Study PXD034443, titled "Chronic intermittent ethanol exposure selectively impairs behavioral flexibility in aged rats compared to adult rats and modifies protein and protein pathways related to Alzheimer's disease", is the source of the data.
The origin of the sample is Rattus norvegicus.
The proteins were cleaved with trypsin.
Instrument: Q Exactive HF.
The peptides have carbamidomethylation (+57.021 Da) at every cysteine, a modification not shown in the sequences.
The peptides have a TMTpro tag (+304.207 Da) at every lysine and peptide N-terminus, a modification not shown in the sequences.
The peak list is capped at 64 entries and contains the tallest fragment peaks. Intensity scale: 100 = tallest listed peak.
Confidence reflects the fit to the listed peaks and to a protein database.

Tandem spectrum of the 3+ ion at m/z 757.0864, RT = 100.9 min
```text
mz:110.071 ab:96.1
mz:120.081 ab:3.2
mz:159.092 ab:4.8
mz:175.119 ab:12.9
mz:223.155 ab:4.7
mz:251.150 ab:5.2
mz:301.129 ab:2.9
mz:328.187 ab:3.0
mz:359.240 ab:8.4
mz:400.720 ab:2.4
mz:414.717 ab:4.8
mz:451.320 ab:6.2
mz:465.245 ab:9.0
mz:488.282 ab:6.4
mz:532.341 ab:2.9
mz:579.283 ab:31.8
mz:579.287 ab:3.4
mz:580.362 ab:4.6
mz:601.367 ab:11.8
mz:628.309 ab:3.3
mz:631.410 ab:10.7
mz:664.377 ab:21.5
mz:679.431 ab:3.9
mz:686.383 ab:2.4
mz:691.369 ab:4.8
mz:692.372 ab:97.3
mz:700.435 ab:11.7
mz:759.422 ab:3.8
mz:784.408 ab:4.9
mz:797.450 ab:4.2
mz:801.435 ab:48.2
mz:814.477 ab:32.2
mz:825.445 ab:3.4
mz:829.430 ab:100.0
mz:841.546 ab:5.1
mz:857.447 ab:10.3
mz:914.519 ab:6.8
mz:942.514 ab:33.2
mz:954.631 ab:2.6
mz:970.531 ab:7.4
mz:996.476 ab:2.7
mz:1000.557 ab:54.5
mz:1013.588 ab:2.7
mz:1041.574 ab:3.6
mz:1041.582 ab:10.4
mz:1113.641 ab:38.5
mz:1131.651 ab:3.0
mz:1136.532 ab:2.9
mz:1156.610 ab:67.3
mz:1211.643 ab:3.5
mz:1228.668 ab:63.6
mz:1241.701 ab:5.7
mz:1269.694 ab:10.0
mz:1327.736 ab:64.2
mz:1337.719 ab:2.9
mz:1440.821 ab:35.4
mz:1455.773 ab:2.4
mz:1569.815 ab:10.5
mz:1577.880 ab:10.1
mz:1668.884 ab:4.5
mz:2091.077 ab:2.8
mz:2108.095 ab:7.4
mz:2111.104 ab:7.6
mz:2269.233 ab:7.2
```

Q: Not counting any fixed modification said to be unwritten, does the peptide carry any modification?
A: None to report.

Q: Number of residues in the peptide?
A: 16 residues long.

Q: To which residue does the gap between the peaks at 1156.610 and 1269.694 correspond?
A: Observed difference: 113.084. Matching residue: leucine or isoleucine (L/I). Residue mass: 113.084.

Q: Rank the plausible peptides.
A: CNLHLVDIWNVIEALR
Certainty: near certain
Other contenders: none

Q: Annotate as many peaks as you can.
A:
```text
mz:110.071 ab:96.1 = imm. H
mz:120.081 ab:3.2 = ?
mz:159.092 ab:4.8 = imm. W
mz:175.119 ab:12.9 = y1
mz:223.155 ab:4.7 = LH-CO internal
mz:251.150 ab:5.2 = LH internal
mz:301.129 ab:2.9 = WN internal
mz:328.187 ab:3.0 = LVD internal
mz:359.240 ab:8.4 = y3
mz:400.720 ab:2.4 = ?
mz:414.717 ab:4.8 = ?
mz:451.320 ab:6.2 = ?
mz:465.245 ab:9.0 = b1
mz:488.282 ab:6.4 = y4
mz:532.341 ab:2.9 = ?
mz:579.283 ab:31.8 = ?
mz:579.287 ab:3.4 = b2
mz:580.362 ab:4.6 = ?
mz:601.367 ab:11.8 = y5
mz:628.309 ab:3.3 = ?
mz:631.410 ab:10.7 = ?
mz:664.377 ab:21.5 = y11++
mz:679.431 ab:3.9 = ?
mz:686.383 ab:2.4 = ?
mz:691.369 ab:4.8 = ?
mz:692.372 ab:97.3 = b3
mz:700.435 ab:11.7 = y6
mz:759.422 ab:3.8 = ?
mz:784.408 ab:4.9 = ?
mz:797.450 ab:4.2 = y7-NH3
mz:801.435 ab:48.2 = a4
mz:814.477 ab:32.2 = y7
mz:825.445 ab:3.4 = ?
mz:829.430 ab:100.0 = b4
mz:841.546 ab:5.1 = ?
mz:857.447 ab:10.3 = ?
mz:914.519 ab:6.8 = a5
mz:942.514 ab:33.2 = b5
mz:954.631 ab:2.6 = ?
mz:970.531 ab:7.4 = ?
mz:996.476 ab:2.7 = ?
mz:1000.557 ab:54.5 = y8
mz:1013.588 ab:2.7 = a6
mz:1041.574 ab:3.6 = ?
mz:1041.582 ab:10.4 = b6
mz:1113.641 ab:38.5 = y9
mz:1131.651 ab:3.0 = ?
mz:1136.532 ab:2.9 = ?
mz:1156.610 ab:67.3 = b7
mz:1211.643 ab:3.5 = y10-NH3
mz:1228.668 ab:63.6 = y10
mz:1241.701 ab:5.7 = a8
mz:1269.694 ab:10.0 = b8
mz:1327.736 ab:64.2 = y11
mz:1337.719 ab:2.9 = ?
mz:1440.821 ab:35.4 = y12
mz:1455.773 ab:2.4 = b9
mz:1569.815 ab:10.5 = b10
mz:1577.880 ab:10.1 = y13
mz:1668.884 ab:4.5 = b11
mz:2091.077 ab:2.8 = ?
mz:2108.095 ab:7.4 = ?
mz:2111.104 ab:7.6 = ?
mz:2269.233 ab:7.2 = p
```
Looks chimeric with: NLVPLLLAPENLVEK (3+), giving y1 451.32, b2 532.34, y2 580.36, b3 631.41, y3 679.43, b5 841.55, b6 954.63